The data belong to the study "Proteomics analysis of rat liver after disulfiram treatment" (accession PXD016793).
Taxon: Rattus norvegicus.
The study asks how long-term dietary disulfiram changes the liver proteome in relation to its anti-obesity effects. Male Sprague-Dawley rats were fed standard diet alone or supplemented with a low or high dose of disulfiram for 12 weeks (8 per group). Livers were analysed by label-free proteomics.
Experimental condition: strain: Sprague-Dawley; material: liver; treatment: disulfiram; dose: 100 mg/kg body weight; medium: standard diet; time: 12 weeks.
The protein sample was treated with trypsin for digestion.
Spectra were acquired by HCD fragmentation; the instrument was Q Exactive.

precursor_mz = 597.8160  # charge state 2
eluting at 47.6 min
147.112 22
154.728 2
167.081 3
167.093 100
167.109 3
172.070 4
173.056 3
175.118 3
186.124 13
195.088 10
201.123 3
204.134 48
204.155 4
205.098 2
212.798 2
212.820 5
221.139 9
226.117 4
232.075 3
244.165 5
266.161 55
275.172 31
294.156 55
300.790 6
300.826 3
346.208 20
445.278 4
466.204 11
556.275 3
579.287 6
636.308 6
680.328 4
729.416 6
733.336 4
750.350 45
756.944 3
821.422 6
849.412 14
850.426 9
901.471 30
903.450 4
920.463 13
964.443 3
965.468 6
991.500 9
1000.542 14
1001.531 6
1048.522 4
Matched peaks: 147.112 (y1), 167.093 (a1), 172.070 (int GN), 173.056 (int GD), 186.124 (y2-H2O), 204.134 (y2), 266.161 (a2), 275.172 (y3), 294.156 (b2), 346.208 (y4), 445.278 (y5), 466.204 (b4), 579.287 (b5), 636.308 (b6), 729.416 (y8), 750.350 (b7), 821.422 (a8), 849.412 (b8), 901.471 (y10), 920.463 (b9), 991.500 (b10), 1000.542 (y11), 1048.522 (b11)
Top candidate: H[Carbamidomethyl]VGDLGNVAAGK 80%; or [Carbamidomethyl]-HVGDLGNVAAGK 10%
These differ only in where the modification sits.